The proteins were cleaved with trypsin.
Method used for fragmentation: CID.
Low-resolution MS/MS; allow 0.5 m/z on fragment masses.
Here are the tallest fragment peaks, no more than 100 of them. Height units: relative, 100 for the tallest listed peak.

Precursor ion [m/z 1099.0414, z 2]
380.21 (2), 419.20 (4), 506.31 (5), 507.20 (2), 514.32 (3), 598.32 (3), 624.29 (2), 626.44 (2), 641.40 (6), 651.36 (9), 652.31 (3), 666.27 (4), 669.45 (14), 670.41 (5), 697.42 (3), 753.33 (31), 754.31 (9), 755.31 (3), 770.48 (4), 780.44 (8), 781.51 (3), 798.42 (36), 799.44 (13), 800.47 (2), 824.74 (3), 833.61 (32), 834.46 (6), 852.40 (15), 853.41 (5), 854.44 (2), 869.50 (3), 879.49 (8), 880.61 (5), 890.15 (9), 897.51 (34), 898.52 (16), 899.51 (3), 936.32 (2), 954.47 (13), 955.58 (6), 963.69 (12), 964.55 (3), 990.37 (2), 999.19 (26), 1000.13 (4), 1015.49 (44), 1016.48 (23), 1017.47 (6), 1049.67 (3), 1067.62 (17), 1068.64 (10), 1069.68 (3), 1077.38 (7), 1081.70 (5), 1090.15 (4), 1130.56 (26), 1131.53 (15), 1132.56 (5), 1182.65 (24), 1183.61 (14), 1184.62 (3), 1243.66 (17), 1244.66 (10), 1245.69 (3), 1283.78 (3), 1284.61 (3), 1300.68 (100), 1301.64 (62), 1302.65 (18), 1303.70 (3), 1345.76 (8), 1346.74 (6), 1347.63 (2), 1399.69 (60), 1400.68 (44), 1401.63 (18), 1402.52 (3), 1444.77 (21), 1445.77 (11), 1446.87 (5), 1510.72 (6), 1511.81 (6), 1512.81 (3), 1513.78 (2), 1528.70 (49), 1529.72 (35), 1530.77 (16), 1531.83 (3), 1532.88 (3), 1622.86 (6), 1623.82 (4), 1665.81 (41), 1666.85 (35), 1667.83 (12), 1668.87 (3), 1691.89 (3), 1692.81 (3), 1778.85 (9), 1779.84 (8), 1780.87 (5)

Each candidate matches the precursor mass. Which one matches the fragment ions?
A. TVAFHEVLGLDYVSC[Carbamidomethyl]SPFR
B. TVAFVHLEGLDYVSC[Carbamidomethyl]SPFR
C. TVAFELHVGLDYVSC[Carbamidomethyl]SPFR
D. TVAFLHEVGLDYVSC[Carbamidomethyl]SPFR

D, which is TVAFLHEVGLDYVSC[Carbamidomethyl]SPFR. Matching the b and y ions to the spectrum gives 22 for A, 21 for B, 23 for C and 27 for D.

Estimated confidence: secure
Fragment ions: 506.31 (y4), 507.20 (y4 iso1), 514.32 (b5-H2O), 641.40 (a6), 651.36 (b6-H2O), 652.31 (b6-H2O iso1), 666.27 (y5), 669.45 (b6), 670.41 (b6 iso1), 753.33 (y6), 754.31 (y6 iso1), 770.48 (a7), 780.44 (b7-H2O), 781.51 (b7-H2O iso1), 798.42 (b7), 799.44 (b7 iso1), 833.61 (y14++), 852.40 (y7), 853.41 (y7 iso1), 869.50 (a8), 879.49 (b8-H2O), 880.61 (b8-H2O iso1), 890.15 (y15++ or b16++), 897.51 (b8), 898.52 (b8 iso1), 954.47 (b9), 955.58 (b9 iso1), 963.69 (y16++), 999.19 (y17++), 1015.49 (y8), 1016.48 (y8 iso1), 1049.67 (b10-H2O), 1067.62 (b10), 1068.64 (b10 iso1), 1090.15 (prec-H2O++), 1130.56 (y9), 1131.53 (y9 iso1), 1182.65 (b11), 1183.61 (b11 iso1), 1243.66 (y10), 1244.66 (y10 iso1), 1300.68 (y11), 1301.64 (y11 iso1), 1345.76 (b12), 1346.74 (b12 iso1), 1399.69 (y12), 1400.68 (y12 iso1), 1444.77 (b13), 1445.77 (b13 iso1), 1510.72 (y13-H2O), 1511.81 (y13-H2O iso1), 1528.70 (y13), 1529.72 (y13 iso1), 1531.83 (b14), 1532.88 (b14 iso1), 1665.81 (y14), 1666.85 (y14 iso1), 1691.89 (b15), 1692.81 (b15 iso1), 1778.85 (y15 or b16)